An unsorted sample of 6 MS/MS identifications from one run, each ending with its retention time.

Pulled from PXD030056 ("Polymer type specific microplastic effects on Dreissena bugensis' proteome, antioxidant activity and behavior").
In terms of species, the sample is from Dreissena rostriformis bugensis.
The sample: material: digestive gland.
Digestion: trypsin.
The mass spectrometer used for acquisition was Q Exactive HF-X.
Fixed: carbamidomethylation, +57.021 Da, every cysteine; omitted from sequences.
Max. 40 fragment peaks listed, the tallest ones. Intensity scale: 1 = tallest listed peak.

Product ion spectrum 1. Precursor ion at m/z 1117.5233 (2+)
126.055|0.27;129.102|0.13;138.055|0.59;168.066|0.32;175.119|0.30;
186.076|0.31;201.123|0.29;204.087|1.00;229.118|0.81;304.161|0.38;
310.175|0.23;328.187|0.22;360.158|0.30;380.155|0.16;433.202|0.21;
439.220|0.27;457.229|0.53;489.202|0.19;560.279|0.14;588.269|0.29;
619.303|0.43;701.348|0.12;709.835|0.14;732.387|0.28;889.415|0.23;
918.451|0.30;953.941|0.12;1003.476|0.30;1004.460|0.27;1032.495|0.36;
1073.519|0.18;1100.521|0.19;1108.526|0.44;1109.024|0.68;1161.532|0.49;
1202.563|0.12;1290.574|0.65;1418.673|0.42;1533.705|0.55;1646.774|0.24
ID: EVVEMLDKEENGELSVEER
Posterior probability: 99%
Annotation: y1 175.119 | y2 304.161 | y3 433.202 | y5 619.303 | y6 732.387 | y8 918.451 | y9 1032.495 | y10 1161.532 | y11 1290.574 | y12 1418.673 | y12^2 709.835 | y13 1533.705 | y14 1646.774 | y15^2 889.415 | y16^2 953.941 | y17^2 1003.476 | b2 229.118 | b3 328.187 | b4 457.229 | b5 588.269 | b6 701.348 | b9 1073.519 | b10 1202.563 | b3-H2O 310.175 | b4-H2O 439.220 | a2 201.123 | precursor-H2O^2 1108.526 | precursor-NH3^2 1109.024 | internal VEM 360.158 | internal EMLD 489.202
Retention time: 87.8 min

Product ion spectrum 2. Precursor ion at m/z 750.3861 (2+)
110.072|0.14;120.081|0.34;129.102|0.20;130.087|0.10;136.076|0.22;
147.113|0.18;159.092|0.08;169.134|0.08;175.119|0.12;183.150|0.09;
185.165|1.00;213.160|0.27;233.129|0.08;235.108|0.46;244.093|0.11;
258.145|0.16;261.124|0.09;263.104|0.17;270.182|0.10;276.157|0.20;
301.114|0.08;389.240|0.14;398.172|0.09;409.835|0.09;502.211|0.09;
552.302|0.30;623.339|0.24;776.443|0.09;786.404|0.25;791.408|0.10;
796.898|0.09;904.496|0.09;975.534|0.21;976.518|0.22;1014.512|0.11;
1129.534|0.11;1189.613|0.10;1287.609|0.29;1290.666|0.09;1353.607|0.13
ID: VLGTDDLYAYIEK
Posterior probability: 99%
Annotation: y1 147.113 | y2 276.157 | y3 389.240 | y4 552.302 | y5 623.339 | y6 786.404 | y8 1014.512 | y9 1129.534 | y11 1287.609 | b2 213.160 | b3 270.182 | y1-H2O 129.102 | y1-NH3 130.087 | y2-H2O 258.145 | a2 185.165 | internal YA 235.108 | internal YAY 398.172 | immonium Y 136.076
Retention time: 119.8 min

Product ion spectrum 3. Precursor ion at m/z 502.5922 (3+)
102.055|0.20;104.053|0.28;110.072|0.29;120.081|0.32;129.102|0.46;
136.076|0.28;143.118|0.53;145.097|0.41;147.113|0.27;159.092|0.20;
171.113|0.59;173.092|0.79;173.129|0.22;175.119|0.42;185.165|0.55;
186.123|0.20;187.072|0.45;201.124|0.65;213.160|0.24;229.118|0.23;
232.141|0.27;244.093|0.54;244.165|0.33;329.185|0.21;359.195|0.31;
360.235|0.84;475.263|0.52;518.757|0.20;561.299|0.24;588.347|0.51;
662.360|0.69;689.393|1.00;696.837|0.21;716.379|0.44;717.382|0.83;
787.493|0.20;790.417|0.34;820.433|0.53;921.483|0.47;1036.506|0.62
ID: LGEGLDTMTLDGRK
Posterior probability: 99%
Annotation: y1 147.113 | y3 360.235 | y4 475.263 | y5 588.347 | y6 689.393 | y7 820.433 | y8 921.483 | y9 1036.506 | y9^2 518.757 | y13^2 696.837 | b2 171.113 | y1-H2O 129.102 | a2 143.118 | internal GEG 244.093 | immonium E 102.055 | immonium M 104.053
Retention time: 75.7 min

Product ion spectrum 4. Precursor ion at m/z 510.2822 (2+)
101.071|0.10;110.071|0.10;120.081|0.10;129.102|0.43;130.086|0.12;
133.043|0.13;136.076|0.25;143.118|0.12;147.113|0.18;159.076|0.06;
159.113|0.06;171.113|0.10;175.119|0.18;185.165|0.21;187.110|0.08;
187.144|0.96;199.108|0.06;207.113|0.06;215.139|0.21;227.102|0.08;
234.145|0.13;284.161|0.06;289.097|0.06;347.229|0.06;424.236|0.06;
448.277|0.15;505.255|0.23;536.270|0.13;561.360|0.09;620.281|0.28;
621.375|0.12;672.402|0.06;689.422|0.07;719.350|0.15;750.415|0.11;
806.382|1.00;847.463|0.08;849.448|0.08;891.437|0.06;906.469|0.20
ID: LGCQITLSK
Posterior probability: 99%
Annotation: y1 147.113 | y2 234.145 | y3 347.229 | y4 448.277 | y5 561.360 | y6 689.422 | y7 849.448 | y8 906.469 | b2 171.113 | y1-H2O 129.102 | y1-NH3 130.086 | a2 143.118 | immonium Q 101.071 | immonium C(cam) 133.043
Retention time: 61.1 min

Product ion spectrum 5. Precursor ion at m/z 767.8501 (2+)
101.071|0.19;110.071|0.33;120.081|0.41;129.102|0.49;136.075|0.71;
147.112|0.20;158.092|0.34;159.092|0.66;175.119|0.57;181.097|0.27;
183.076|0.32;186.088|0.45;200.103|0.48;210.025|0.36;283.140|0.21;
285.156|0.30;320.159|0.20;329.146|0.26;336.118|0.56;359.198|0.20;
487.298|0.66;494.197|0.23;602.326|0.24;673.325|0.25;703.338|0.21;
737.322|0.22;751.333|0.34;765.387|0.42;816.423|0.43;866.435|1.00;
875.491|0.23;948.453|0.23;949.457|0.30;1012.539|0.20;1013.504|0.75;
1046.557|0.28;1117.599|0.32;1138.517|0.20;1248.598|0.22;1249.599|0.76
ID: YGDWFTYDKSPR
Posterior probability: 99%
Annotation: y1 175.119 | y4 487.298 | y5 602.326 | y6 765.387 | y7 866.435 | y8 1013.504 | b3 336.118 | y1-NH3 158.092 | immonium F 120.081 | immonium Y 136.075 | immonium W 159.092
Retention time: 83.2 min

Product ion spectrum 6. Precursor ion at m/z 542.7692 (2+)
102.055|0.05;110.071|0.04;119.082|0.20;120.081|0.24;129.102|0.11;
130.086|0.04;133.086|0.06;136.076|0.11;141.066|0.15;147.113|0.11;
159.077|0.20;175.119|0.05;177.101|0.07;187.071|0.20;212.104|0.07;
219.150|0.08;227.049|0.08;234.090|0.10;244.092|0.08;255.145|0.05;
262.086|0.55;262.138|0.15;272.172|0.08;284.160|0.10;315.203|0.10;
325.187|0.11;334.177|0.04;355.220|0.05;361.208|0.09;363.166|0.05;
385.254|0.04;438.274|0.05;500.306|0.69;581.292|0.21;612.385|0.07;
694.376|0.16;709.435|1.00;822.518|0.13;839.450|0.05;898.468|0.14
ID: GEGFLGYVDK
Posterior probability: 99%
Annotation: y1 147.113 | y2 262.138 | y3 361.208 | y5 581.292 | y6 694.376 | y8 898.468 | b2 187.071 | b3 244.092 | y1-H2O 129.102 | y1-NH3 130.086 | a2 159.077 | internal LGY 334.177 | immonium E 102.055 | immonium F 120.081 | immonium Y 136.076
Probably co-isolated: TCIPNILPR (2+, m/z 542.30): y1 175.119 | b2 262.086 | y2 272.172 | y3 385.254 | y5 612.385 | y6 709.435 | y7 822.518
Retention time: 89.9 min